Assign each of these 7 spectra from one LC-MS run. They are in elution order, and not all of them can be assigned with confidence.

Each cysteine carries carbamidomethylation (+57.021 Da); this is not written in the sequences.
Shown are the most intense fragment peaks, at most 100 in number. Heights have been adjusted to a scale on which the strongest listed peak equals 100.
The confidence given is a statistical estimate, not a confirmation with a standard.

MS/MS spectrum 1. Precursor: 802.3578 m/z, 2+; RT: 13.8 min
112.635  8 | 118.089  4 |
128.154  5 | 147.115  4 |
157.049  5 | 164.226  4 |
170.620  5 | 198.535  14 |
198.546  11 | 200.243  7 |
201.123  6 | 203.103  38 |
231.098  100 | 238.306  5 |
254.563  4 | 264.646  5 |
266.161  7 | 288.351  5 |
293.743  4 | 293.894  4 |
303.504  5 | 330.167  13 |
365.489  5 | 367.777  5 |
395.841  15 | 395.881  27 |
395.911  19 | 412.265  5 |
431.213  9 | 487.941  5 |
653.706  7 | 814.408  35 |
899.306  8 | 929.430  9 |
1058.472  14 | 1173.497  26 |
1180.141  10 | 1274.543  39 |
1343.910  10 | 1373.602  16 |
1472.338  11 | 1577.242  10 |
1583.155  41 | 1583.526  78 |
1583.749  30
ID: TEVTDEDGSEEHKK
Match probability: 0.99
Matched peaks:
m/z 231.10: b2+
m/z 1274.54: y11+
m/z 203.10: a2+
m/z 814.41: y7+
m/z 1173.50: y10+
m/z 1373.60: y12+
m/z 1058.47: y9+
m/z 330.17: b3+
m/z 431.21: b4+
m/z 929.43: y8+
m/z 266.16: int HK
m/z 201.12: int VT
m/z 412.27: y3+
m/z 147.12: y1+

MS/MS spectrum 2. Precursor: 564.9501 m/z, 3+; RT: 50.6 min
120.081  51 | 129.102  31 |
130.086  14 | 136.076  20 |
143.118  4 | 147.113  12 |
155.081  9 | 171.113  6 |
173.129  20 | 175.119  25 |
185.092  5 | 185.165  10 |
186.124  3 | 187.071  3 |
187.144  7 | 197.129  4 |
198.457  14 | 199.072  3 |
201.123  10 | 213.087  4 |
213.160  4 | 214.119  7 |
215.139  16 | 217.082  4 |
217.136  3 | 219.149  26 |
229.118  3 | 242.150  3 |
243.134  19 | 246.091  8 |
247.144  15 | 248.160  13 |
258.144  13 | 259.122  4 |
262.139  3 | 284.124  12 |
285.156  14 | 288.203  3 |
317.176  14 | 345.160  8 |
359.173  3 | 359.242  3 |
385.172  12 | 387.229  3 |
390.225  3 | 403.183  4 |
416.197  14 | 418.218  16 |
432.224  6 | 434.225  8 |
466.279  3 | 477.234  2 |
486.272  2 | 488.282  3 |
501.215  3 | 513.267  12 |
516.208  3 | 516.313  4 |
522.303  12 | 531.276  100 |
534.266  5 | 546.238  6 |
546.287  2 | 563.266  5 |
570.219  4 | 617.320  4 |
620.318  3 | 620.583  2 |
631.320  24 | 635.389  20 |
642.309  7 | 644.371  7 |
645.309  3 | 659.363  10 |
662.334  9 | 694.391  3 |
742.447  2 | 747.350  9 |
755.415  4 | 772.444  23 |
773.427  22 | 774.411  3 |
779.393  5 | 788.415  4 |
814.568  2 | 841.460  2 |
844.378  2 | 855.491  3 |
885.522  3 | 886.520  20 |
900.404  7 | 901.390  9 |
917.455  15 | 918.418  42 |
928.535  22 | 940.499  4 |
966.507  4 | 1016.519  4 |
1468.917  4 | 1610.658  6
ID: VFAVNMIGNSEPGETK
Match probability: 0.90
Matched peaks:
m/z 531.28: y5+
m/z 120.08: imm. F
m/z 918.42: y9+
m/z 129.10: y1-H2O+
m/z 219.15: a2+
m/z 247.14: b2+
m/z 285.16: int AVN
m/z 416.20: int AVNM
m/z 130.09: y1-NH3+
m/z 248.16: y2+
m/z 385.17: int PGET
m/z 147.11: y1+
m/z 284.12: int EPG
m/z 513.27: y5-H2O+
m/z 901.39: y9-NH3+
m/z 662.33: b6+
m/z 747.35: y7+
m/z 434.23: y4+
m/z 345.16: int VNM
m/z 900.40: y9-H2O+
m/z 642.31: y6-H2O+
m/z 432.22: int FAVN
m/z 645.31: b6-NH3+
m/z 359.17: int NMI

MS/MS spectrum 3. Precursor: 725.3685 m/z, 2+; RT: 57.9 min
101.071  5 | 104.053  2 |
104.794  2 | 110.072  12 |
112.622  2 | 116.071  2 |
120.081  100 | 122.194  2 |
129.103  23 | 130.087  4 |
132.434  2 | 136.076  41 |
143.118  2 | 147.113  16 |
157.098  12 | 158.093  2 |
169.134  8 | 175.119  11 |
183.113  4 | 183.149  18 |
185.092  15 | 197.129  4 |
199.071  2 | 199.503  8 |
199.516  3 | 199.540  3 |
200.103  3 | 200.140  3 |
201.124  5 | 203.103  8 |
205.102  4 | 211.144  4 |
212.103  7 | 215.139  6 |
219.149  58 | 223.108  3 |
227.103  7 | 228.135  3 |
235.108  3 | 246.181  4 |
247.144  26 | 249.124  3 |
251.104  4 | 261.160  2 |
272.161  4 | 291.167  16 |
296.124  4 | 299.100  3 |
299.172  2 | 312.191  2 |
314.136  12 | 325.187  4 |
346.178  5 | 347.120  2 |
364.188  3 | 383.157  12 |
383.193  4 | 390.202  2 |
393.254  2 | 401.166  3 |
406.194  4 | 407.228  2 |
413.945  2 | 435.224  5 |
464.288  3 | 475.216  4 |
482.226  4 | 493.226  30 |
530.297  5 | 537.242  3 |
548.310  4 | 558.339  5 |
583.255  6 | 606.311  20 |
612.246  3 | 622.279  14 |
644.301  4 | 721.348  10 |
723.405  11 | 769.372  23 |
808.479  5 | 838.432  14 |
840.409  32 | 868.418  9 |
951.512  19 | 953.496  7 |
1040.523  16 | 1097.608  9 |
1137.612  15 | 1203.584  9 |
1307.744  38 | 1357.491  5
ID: FVYSLAYISDGSK
Match probability: 0.99
Matched peaks:
m/z 120.08: imm. F
m/z 219.15: a2+
m/z 136.08: imm. Y
m/z 840.41: y8+
m/z 493.23: y5+
m/z 247.14: b2+
m/z 129.10: y1-H2O+
m/z 769.37: y7+
m/z 606.31: y6+
m/z 147.11: y1+
m/z 1040.52: y10+
m/z 291.17: y3+
m/z 1203.58: y11+
m/z 953.50: y9+
m/z 346.18: int YSL-H2O
m/z 435.22: int YSLA
m/z 201.12: int SL
m/z 406.19: y4+
m/z 475.22: y5-H2O+
m/z 272.16: int SLA
m/z 251.10: int YS
m/z 130.09: y1-NH3+
m/z 183.11: int SL-H2O
m/z 223.11: int YS-CO
m/z 364.19: int YSL
m/z 235.11: int AY
m/z 347.12: int SDGS
Likely also present: ELPLGDSGVPITTSHIVNIGR, 3+, precursor 725.73. Ions: y1+ 175.12, y5+ 558.34, y7+ 808.48, y10+ 1097.61, y12+ 1307.74

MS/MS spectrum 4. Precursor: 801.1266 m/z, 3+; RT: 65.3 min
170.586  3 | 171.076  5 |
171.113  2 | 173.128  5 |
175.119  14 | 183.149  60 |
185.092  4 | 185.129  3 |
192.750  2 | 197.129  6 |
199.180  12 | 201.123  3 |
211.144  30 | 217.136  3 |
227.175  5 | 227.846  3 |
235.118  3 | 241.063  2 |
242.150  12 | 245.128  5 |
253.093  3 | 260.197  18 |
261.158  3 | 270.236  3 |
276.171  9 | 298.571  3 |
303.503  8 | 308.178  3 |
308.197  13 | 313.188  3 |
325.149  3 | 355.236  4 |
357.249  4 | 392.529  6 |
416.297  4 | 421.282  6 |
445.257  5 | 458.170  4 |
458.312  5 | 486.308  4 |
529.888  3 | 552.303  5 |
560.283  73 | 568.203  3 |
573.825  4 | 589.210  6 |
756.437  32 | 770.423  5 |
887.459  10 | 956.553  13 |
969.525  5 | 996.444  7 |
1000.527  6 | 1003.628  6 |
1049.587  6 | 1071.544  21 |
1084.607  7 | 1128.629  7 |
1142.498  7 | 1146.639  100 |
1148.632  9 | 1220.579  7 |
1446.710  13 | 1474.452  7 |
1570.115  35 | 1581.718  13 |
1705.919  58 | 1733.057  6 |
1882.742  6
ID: KFPLPIPPIHDPPSLTVYEIK
Match probability: 0.90
Matched peaks:
m/z 1146.64: y10+
m/z 560.28: int PPIHD
m/z 1705.92: y15+
m/z 260.20: y2+
m/z 308.20: int PLP
m/z 276.17: b2+
m/z 1128.63: y10-H2O+
m/z 421.28: int PLPI
m/z 1003.63: b9+
m/z 1049.59: y9+
m/z 552.30: y4+
m/z 458.31: a4+
m/z 445.26: int PPIH
m/z 486.31: b4+
m/z 573.83: y10++

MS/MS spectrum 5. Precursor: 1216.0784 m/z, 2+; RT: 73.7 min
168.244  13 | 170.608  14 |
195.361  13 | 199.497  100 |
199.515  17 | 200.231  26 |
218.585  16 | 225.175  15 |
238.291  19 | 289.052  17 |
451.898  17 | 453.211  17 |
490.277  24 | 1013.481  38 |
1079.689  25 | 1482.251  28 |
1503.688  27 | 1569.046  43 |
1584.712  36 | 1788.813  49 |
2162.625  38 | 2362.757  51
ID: SLNSLQGFSCNPITGAMYAFPR
Match probability: 0.60
Matched peaks:
m/z 1788.81: y16+
m/z 1013.48: y9+
m/z 1584.71: y14+
m/z 490.28: y4+

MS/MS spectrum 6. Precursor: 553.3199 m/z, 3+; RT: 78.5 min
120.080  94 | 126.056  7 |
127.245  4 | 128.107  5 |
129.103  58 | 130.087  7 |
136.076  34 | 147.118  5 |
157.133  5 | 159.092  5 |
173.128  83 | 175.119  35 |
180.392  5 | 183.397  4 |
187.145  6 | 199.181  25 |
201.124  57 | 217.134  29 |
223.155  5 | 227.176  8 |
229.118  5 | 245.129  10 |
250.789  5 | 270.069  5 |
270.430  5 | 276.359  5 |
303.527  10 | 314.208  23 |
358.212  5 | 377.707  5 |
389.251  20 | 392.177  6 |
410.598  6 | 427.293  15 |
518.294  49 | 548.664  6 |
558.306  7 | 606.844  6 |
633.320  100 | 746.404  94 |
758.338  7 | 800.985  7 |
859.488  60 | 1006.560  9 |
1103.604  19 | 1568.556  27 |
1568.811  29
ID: SLLLQPFLLDETIR
Match probability: 0.99
Matched peaks:
m/z 633.32: y5+
m/z 746.40: y6+
m/z 120.08: imm. F
m/z 173.13: a2+
m/z 859.49: y7+
m/z 201.12: b2+
m/z 518.29: y4+
m/z 175.12: y1+
m/z 217.13: int PF-CO
m/z 199.18: int LL-CO
m/z 314.21: b3+
m/z 389.25: y3+
m/z 1103.60: y9+
m/z 427.29: b4+
m/z 245.13: int PF
m/z 1006.56: y8+
m/z 227.18: int LL
m/z 229.12: int LD
m/z 358.21: int PFL

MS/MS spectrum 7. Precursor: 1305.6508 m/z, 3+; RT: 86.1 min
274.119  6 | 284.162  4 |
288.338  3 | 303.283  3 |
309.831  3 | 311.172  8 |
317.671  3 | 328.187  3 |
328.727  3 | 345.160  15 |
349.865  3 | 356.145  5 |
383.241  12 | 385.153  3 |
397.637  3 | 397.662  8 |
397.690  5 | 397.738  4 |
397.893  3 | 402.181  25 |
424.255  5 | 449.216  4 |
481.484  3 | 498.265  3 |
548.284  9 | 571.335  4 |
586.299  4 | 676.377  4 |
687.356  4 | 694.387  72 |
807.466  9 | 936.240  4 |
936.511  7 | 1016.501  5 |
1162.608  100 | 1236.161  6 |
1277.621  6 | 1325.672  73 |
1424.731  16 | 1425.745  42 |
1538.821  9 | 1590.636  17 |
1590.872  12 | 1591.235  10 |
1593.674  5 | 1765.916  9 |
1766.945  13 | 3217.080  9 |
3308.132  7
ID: IQCLATSYNDGVTYYSTLVDLIVYPEEIPVDHVK
Match probability: 0.90
Matched peaks:
m/z 1162.61: y10+
m/z 1325.67: y11+
m/z 694.39: y6+
m/z 402.18: b3+
m/z 1424.73: y12+
m/z 345.16: int CLA
m/z 383.24: y3+
m/z 807.47: y7+
m/z 548.28: int PVDHV
m/z 1765.92: y15+
m/z 936.51: y8+
m/z 274.12: int CL
m/z 356.15: int PEE
m/z 687.36: b6+
m/z 449.22: int PVDH
m/z 676.38: y6-H2O+
m/z 586.30: b5+
m/z 498.27: y4+
m/z 328.19: int LVD
m/z 385.15: b3-NH3+

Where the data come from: This sample is of Schistosoma mansoni origin. Conditions of this sample: material: esophageal fragment; time: adult, 45 days after mouse infection. The peptides come from proteins digested with trypsin.